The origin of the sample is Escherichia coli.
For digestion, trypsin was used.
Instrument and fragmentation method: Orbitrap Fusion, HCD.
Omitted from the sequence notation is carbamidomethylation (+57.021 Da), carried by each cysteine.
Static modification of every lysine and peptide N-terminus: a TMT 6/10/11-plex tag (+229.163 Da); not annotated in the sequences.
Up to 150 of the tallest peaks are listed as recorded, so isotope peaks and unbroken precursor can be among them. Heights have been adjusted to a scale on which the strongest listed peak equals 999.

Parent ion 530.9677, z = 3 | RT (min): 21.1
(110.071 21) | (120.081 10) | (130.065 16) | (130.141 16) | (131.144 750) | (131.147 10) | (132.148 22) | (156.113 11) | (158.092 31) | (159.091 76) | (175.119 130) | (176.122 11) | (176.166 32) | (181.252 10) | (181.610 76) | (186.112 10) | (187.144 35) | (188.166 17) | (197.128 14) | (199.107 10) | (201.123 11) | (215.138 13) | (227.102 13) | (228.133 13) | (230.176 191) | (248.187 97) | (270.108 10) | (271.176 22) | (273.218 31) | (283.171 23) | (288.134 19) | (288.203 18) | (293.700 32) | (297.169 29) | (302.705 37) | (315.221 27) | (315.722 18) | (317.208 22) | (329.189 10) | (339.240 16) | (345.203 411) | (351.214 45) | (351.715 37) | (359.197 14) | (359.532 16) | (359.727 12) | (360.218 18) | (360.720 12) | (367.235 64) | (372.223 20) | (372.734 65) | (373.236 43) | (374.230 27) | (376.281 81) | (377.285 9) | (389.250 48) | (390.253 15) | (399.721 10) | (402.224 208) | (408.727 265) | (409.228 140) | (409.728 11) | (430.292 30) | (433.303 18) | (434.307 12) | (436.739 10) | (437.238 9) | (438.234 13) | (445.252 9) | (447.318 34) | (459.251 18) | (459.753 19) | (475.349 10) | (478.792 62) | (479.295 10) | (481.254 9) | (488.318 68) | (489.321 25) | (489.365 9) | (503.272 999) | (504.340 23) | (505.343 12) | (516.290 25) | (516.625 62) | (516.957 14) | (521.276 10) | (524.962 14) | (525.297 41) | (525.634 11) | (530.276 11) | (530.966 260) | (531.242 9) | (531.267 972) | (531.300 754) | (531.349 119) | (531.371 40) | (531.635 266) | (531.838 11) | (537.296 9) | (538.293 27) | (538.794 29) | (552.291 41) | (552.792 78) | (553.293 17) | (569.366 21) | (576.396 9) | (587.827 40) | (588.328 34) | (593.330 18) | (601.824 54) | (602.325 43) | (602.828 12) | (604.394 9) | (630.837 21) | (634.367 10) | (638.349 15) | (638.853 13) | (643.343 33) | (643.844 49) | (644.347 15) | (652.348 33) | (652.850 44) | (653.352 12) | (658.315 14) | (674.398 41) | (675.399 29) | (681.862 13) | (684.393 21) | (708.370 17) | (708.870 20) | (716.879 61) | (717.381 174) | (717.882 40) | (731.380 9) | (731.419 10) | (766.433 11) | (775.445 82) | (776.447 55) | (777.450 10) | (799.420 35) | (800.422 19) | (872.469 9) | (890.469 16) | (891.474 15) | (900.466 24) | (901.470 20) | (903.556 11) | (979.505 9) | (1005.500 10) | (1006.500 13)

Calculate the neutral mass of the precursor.
It is 1589.881 Da, since (m/z − 1.00728) × 3 gives that value.

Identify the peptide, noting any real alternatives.
  SLRDDTWVTLR - 99%

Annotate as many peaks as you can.
reporter = 130.141 | reporter = 131.144 | reporter = 131.147 | reporter+i = 132.148 | y_1-NH3 = 158.092 | imm(W) = 159.091 | y_1 = 175.119 | y_1+i = 176.122 | y_2-NH3 = 271.176 | y_2 = 288.203 | b_3^2 = 293.700 | b_1 = 317.208 | y_5-NH3^2 = 329.189 | b_4^2 = 351.214 | b_4^2+i = 351.715 | y_3-NH3 = 372.223 | y_3 = 389.250 | y_3+i = 390.253 | b_5-H2O^2 = 399.721 | b_5^2 = 408.727 | b_5^2+i = 409.228 | b_5^2+2i = 409.728 | b_2 = 430.292 | y_7-H2O^2 = 436.739 | y_7-H2O^2+i = 437.238 | b_6^2 = 459.251 | b_6^2+i = 459.753 | y_4 = 488.318 | y_4+i = 489.321 | parent-H2O^3 = 524.962 | parent-NH3^3 = 525.297 | parent-NH3^3+i = 525.634 | parent^3 = 530.966 | b_7^2 = 552.291 | b_3-NH3 = 569.366 | b_8^2 = 601.824 | b_8^2+i = 602.325 | b_8^2+2i = 602.828 | b_9-H2O^2 = 643.343 | b_9-NH3^2 = 643.844 | b_9-NH3^2+i = 644.347 | b_9^2 = 652.348 | b_9^2+i = 652.850 | b_9^2+2i = 653.352 | y_5 = 674.398 | y_5+i = 675.399 | b_4-NH3 = 684.393 | y_6 = 775.445 | y_6+i = 776.447 | y_6+2i = 777.450 | b_5-NH3 = 799.420 | b_5-NH3+i = 800.422 | y_7-H2O = 872.469 | y_7 = 890.469 | y_7+i = 891.474 | b_6-NH3 = 900.466 | b_6-NH3+i = 901.470 | y_8 = 1005.500 | y_8+i = 1006.500

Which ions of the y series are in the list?
y1, y2, y3, y4, y5, y6, y7 and y8.

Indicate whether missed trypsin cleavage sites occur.
1 skipped, after R3.

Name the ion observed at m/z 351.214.
It is b_4^2 at m/z 351.214: the first 4 residues (SLRD), charge 2+.